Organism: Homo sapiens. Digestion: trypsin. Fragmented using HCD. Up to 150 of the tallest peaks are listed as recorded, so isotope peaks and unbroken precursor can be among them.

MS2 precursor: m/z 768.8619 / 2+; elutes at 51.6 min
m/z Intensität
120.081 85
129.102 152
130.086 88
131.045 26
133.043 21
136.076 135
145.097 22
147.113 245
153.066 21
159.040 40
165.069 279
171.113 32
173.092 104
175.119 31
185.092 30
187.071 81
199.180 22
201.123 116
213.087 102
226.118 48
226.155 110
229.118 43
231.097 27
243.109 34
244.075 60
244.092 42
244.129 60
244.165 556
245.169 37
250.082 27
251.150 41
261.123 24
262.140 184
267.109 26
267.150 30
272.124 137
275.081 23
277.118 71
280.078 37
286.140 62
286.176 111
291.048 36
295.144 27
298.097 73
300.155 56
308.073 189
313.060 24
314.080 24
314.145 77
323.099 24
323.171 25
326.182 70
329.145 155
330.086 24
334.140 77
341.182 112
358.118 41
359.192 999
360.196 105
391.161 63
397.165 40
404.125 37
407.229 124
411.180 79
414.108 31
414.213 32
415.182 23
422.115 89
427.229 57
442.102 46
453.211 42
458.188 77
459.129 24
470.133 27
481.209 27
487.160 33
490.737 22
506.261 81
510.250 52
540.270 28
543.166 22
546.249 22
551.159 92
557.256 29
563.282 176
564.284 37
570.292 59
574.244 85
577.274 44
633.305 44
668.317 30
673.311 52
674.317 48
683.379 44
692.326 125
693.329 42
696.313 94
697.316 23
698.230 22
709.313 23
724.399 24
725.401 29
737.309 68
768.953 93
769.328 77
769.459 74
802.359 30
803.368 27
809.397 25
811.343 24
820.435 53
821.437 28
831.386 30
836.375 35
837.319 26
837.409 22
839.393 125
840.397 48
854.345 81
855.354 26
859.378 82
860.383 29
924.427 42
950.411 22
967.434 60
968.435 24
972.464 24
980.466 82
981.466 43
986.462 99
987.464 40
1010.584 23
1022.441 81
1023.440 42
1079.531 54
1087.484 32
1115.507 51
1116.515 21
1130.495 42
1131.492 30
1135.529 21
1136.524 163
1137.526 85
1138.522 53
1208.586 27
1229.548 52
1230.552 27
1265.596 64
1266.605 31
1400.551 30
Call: (carb)-DLGEVC(cam)HLYYPK
Probability correct: 0.99
Modified residues: carbamylation on the N-terminus and carbamidomethylation on C6
Molecular formula: C69H101N17O21S
Precursor mass error: +0.9 ppm
Cleavages seen: 11 of 11
Protein match: Natural resistance-associated macrophage protein 1 (SLC11A1, P49279)
Residues: 120-131
Organism: Homo sapiens
Measured neutral mass: 1535.709 Da
Fragment ions: y1-H2O (129.102), y1-NH3 (130.086), a1 (131.045), immonium C(cam) (133.043), immonium Y (136.076), y1 (147.113), b1 (159.040), y2-H2O (226.155), a2 (244.129), y2 (244.165), y2 isotope (245.169), b2 (272.124), internal GEV (286.140), internal LGE (300.155), b3 (329.145), internal VC(cam)H (397.165), y3 (407.229), internal C(cam)HL (411.180), internal HLY (414.213), b4 (458.188), y7++ (490.737), internal VC(cam)HL (510.250), y8++ (540.270), b5 (557.256), y4 (570.292), internal C(cam)HLY (574.244), internal HLYY (577.274), y10++ (633.305), y5 (683.379), y6 (820.435), y6 isotope (821.437), b7 (854.345), b7 isotope (855.354), b8 (967.434), b8 isotope (968.435), y7 (980.466), y7 isotope (981.466), y8 (1079.531), b9 (1130.495), b9 isotope (1131.492), y9 (1208.586), y10 (1265.596), y10 isotope (1266.605)